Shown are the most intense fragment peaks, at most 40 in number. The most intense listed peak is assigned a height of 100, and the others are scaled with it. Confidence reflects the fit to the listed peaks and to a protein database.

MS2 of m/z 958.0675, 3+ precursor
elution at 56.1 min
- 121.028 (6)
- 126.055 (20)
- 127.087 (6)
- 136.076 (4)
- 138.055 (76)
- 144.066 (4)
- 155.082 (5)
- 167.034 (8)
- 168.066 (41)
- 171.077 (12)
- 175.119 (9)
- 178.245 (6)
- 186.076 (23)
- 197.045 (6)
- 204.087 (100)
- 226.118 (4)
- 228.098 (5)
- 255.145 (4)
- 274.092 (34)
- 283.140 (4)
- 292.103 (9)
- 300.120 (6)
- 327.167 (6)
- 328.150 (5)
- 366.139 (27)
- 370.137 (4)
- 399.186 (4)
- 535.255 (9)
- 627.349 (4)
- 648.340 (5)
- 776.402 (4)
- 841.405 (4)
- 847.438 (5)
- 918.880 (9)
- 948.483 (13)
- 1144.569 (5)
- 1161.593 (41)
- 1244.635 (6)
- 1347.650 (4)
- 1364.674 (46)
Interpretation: N(+1710.60)VTAQIC(+57.02)IDK, probability 90%
Calculated mass: 2871.1836 Da
Precursor error: -1.0 ppm
Explained intensity: 74%
Protein match: Collagen alpha-1(VI) chain (COL6A1, P12109)
Location: 804-813
Species: Homo sapiens
Marked peaks:
- 121.028 (6) ?
- 126.055 (20) ?
- 127.087 (6) ?
- 136.076 (4) ?
- 138.055 (76) HexNAc fragment oxonium
- 144.066 (4) HexNAc fragment oxonium
- 155.082 (5) ?
- 167.034 (8) ?
- 168.066 (41) HexNAc-2H2O oxonium
- 171.077 (12) ?
- 175.119 (9) ?
- 178.245 (6) ?
- 186.076 (23) HexNAc-H2O oxonium
- 197.045 (6) ?
- 204.087 (100) HexNAc oxonium
- 226.118 (4) ?
- 228.098 (5) ?
- 255.145 (4) ?
- 274.092 (34) NeuAc-H2O oxonium
- 283.140 (4) ?
- 292.103 (9) NeuAc oxonium
- 300.120 (6) ?
- 327.167 (6) ?
- 328.150 (5) ?
- 366.139 (27) HexHexNAc oxonium
- 370.137 (4) ?
- 399.186 (4) ?
- 535.255 (9) y4+
- 627.349 (4) b6+
- 648.340 (5) y5+
- 776.402 (4) y6+
- 841.405 (4) ?
- 847.438 (5) y7+
- 918.880 (9) ?
- 948.483 (13) y8+
- 1144.569 (5) ?
- 1161.593 (41) Y0+
- 1244.635 (6) ?
- 1347.650 (4) ?
- 1364.674 (46) Y1+

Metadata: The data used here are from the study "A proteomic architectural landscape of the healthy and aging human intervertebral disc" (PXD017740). The biological source of the sample is Homo sapiens. Recorded for this sample: material: intervertebral disc; extract: 4M guanidine hydrochloride extract, tryptic peptides; fraction: high pH reversed-phase fraction 2. The peptides result from digestion with trypsin. Acquisition: HCD on Orbitrap Fusion Lumos.